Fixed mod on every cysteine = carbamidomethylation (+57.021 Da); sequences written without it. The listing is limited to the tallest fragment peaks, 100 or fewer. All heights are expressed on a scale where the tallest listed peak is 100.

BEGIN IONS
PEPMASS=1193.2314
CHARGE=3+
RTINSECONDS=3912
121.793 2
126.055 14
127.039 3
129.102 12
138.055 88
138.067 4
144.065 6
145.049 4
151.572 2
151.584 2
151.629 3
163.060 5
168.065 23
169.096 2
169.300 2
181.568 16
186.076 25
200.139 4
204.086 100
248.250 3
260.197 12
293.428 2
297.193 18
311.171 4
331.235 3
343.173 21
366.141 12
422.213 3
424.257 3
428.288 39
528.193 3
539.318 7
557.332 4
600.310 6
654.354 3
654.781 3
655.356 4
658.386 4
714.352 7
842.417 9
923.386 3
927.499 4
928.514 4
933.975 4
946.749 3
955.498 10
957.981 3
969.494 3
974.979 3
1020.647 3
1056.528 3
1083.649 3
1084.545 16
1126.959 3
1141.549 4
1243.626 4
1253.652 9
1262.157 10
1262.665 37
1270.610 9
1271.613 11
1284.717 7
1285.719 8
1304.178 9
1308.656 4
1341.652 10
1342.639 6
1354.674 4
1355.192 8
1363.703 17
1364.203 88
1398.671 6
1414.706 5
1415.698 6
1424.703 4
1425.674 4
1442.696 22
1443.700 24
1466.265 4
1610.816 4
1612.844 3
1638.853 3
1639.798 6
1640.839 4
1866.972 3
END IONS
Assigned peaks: 138.06 [oxonium HexNAc fragment], 144.07 [oxonium HexNAc fragment], 168.07 [oxonium HexNAc-2H2O], 169.10 [int PA], 186.08 [oxonium HexNAc-H2O], 200.14 [int AK], 204.09 [oxonium HexNAc], 260.20 [y2], 297.19 [int PAK], 311.17 [int PVN], 331.24 [y3], 343.17 [b3], 366.14 [oxonium HexHexNAc], 424.26 [int PVNL], 428.29 [y4], 528.19 [oxonium Hex2HexNAc], 539.32 [y5-H2O], 557.33 [y5], 600.31 [b6], 658.39 [y6], 714.35 [b7], 842.42 [b8], 927.50 [a9], 955.50 [b9], 974.98 [b19-H2O^2+], 1084.55 [b10], 1141.55 [b11], 1262.16 [Y0^2+], 1270.61 [b12], 1271.61 [b12 isotope], 1341.65 [b13], 1363.70 [Y1^2+], 1414.71 [a14], 1415.70 [a14 isotope], 1424.70 [b14-H2O], 1425.67 [b14-NH3], 1442.70 [b14], 1443.70 [b14 isotope]
Call: RADGTVNQIEGEATPVN[Glycan:HexNAc2Hex4]LTEPAKL (0.90)
Mods: an N-glycan of composition HexNAc2Hex4 on N17; Formula: C147H245N33O69; Monoisotopic mass: 3576.6677 Da; Protein: Apolipoprotein D (APOD, P05090); Residues: 82-105; Species: Homo sapiens; Measured neutral mass: 3576.672 Da

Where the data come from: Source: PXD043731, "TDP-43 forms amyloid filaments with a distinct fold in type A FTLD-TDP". Sample species: Homo sapiens. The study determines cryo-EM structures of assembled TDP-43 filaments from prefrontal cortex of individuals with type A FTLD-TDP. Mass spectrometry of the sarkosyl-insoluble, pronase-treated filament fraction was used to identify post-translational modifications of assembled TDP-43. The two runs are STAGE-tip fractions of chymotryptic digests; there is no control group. The proteins underwent chymotrypsin digestion. Data were collected with HCD fragmentation on Orbitrap Eclipse.